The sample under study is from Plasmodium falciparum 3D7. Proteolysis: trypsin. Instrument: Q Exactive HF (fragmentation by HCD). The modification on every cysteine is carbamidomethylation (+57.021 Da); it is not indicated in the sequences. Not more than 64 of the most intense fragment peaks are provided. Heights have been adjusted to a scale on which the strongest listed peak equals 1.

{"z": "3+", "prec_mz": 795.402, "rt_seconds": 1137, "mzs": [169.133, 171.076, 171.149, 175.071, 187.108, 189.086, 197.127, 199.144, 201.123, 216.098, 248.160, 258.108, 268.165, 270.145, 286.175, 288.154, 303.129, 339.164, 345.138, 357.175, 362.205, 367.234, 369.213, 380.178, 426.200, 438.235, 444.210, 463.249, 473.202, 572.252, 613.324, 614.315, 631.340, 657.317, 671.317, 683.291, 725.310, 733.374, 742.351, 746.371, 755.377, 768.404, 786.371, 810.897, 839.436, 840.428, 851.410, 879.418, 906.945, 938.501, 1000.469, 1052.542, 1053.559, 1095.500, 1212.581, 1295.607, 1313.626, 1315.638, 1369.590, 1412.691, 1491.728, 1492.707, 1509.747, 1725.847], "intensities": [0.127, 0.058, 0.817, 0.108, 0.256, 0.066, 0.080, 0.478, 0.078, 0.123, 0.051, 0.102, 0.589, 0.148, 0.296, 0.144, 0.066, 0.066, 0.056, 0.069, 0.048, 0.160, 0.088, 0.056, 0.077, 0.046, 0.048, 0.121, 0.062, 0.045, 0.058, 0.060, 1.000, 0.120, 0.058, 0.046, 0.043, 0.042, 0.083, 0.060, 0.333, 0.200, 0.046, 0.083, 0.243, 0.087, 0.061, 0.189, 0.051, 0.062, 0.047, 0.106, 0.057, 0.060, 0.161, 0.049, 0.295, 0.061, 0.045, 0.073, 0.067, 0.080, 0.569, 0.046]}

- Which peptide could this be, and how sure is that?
  VVSVTSSSQPVTCNVAHPATNTK
Confidence in the match: 99%

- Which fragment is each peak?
  248.160: y2 +TK, 362.205: y3 +N, 463.249: y4 +T, 631.340: y6 +PA, 768.404: y7 +H, 839.436: y8 +A, 938.501: y9 +V, 1052.542: y10 +N, 1212.581: y11 +C, 1313.626: y12 +T, 657.317: y12²⁺, 1412.691: y13 +V, 1509.747: y14 +P, 755.377: y14²⁺, 1000.469: y19²⁺, 199.144: b2 +VV, 286.175: b3 +S, 613.324: y6-H2O, 614.315: y6-NH3, 1295.607: y12-H2O, 1491.728: y14-H2O, 1492.707: y14-NH3, 746.371: y14-H2O²⁺, 810.897: y15-NH3²⁺, 268.165: b3-H2O, 367.234: b4-H2O, 1053.559: b11-H2O, 171.149: a2, 169.133: internal-PV-CO, 171.076: internal-TS-H2O, 175.071: internal-SS, 187.108: internal-VS, 189.086: internal-TS, 197.127: internal-PV, 201.123: internal-VT, 216.098: internal-SQ, 270.145: internal-PAT, 288.154: internal-SVT, 303.129: internal-SSQ, 572.252: internal-PVTCN, 671.317: internal-PVTCNV